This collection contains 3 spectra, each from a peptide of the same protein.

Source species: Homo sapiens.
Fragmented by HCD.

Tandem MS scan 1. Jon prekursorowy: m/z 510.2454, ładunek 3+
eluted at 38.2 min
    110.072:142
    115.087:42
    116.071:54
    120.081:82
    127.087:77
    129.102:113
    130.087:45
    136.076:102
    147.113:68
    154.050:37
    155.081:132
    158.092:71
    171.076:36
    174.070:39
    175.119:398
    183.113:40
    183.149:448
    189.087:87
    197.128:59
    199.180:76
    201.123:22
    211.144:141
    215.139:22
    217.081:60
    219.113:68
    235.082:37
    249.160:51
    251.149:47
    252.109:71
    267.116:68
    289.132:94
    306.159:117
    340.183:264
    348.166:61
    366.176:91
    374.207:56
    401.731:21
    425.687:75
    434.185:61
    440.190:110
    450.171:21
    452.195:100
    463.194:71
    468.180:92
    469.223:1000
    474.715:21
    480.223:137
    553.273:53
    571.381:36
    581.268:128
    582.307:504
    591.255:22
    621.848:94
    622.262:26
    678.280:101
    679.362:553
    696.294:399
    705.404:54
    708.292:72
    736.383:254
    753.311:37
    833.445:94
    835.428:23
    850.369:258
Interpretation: SENHLDPGPIYMR
Confidence in the match: 99%
Labelled peaks: y3 469.223; y5 679.362; y4 582.307; int PI-28 183.149; b6 696.294; y1 175.119; y5(2+) 340.183; b8 850.369; y6 736.383; immonium H 110.072; int PI 211.144; int NHLD 480.223; int PG 155.081; b5 581.268; y2 306.159; a4 440.190; immonium Y 136.076; b6-18 678.280; y3-17 452.195; y2-17 289.132; b4 468.180; int HLD 366.176; a2 189.087; int PG-28 127.087; b8(2+) 425.687; int NH 252.109; y1-17 158.092; b2 217.081; int PIY 374.207; a5 553.273; int HL 251.149; b4-18 450.171

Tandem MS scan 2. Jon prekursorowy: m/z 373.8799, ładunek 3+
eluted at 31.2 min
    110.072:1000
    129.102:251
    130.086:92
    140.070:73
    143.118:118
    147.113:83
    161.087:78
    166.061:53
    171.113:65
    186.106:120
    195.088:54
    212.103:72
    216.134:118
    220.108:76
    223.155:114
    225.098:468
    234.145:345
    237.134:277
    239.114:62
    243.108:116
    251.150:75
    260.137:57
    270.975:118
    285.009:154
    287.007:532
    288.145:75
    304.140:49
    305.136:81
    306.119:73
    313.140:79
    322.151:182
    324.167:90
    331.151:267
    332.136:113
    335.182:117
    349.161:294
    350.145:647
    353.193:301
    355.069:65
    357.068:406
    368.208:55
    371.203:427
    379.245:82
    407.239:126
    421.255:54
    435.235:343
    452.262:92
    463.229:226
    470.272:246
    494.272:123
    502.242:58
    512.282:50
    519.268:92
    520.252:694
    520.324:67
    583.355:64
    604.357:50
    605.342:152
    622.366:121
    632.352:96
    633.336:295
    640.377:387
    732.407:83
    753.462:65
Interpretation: QTHIGLVHSK
Confidence in the match: 99%
Labelled peaks: immonium H 110.072; b5-17 520.252; b3-17 350.145; int HS 225.098; y3 371.203; y6 640.377; y2 234.145; b8-17(2+) 435.235; y3-18 353.193; b6-17 633.336; b3-18 349.161; int VH 237.134; y1-18 129.102; y4 470.272; b4-17 463.229; int GLVH 407.239; y6-18 622.366; y3(2+) 186.106; y2-18 216.134; int IG-28 143.118; int HI-28 223.155; b6-18 632.352; b5-18 519.268; y1-17 130.086; y4-18 452.262; int VHS 324.167; y1 147.113; b7-17 732.407; int HI 251.150; b2-18 212.103; y7 753.462; int IG 171.113; y5 583.355; int TH 239.114; b5-18(2+) 260.137; precursor-17(3+) 368.208; int HIGL 421.255

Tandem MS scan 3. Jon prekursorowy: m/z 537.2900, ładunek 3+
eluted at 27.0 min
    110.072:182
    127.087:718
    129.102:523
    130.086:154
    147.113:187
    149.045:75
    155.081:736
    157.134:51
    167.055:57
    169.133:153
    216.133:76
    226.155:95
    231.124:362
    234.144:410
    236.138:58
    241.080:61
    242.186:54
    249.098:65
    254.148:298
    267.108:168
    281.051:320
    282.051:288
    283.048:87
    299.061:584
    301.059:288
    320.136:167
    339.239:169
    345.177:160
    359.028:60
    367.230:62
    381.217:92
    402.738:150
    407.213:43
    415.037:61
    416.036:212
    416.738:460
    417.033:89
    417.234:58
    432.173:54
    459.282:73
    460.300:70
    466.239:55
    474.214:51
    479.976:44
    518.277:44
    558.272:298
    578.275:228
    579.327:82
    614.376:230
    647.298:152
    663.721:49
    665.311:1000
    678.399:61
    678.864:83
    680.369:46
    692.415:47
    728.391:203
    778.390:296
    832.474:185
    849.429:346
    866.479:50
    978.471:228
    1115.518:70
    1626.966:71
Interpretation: GPVLKHEAISSQESK
Confidence in the match: 99%
Labelled peaks: y6 665.311; b2 155.081; a2 127.087; y1-18 129.102; b8(2+) 416.738; y2 234.144; y8 849.429; b3 254.148; y10(2+) 558.272; y7 778.390; b6-18 614.376; y5 578.275; y9 978.471; y13(2+) 728.391; y1 147.113; b8 832.474; immonium H 110.072; a4 339.239; int HE 267.108; y3-18 345.177; y1-17 130.086; y6-18 647.298; a3 226.155; b7(2+) 381.217; y12(2+) 678.864; y2-18 216.133; y10 1115.518; int HE-18 249.098; b4 367.230; b3-18 236.138; int KHEA 466.239; int SSQE 432.173; int LK 242.186; y4-17 474.214; y14(3+) 518.277

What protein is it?
Leucine-rich repeat-containing protein 42 (LRRC42, Q9Y546).

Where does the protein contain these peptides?
SENHLDPGPIYMR (7-19), QTHIGLVHSK (281-290), GPVLKHEAISSQESK (375-389).

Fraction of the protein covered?
The peptides include 38 of the 428 residues of the protein (9%).